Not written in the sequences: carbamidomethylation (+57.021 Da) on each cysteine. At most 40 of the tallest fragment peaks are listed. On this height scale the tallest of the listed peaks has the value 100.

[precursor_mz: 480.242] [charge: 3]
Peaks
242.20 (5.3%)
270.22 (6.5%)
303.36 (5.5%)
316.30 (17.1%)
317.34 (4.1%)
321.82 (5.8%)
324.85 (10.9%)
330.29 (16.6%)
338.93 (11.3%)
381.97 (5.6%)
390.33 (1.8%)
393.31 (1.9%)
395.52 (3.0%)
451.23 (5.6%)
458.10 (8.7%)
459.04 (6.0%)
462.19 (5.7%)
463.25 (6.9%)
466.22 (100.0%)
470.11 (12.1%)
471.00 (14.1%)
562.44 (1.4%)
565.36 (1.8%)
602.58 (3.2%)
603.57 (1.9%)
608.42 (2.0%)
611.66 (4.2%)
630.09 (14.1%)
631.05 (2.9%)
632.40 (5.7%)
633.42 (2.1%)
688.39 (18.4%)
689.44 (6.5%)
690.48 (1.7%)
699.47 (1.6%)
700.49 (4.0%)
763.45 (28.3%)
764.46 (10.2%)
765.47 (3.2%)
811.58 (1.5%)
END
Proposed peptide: unassigned

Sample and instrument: Species in the dataset: Homo sapiens and Mus musculus. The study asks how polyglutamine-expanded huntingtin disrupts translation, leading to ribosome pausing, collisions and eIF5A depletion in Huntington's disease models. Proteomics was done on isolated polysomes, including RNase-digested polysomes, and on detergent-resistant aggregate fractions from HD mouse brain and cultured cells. Sample details: method: CID, ion trap MS/MS peak list (MaxQuant). The protease used was trypsin. Fragment tolerance: 0.5 m/z.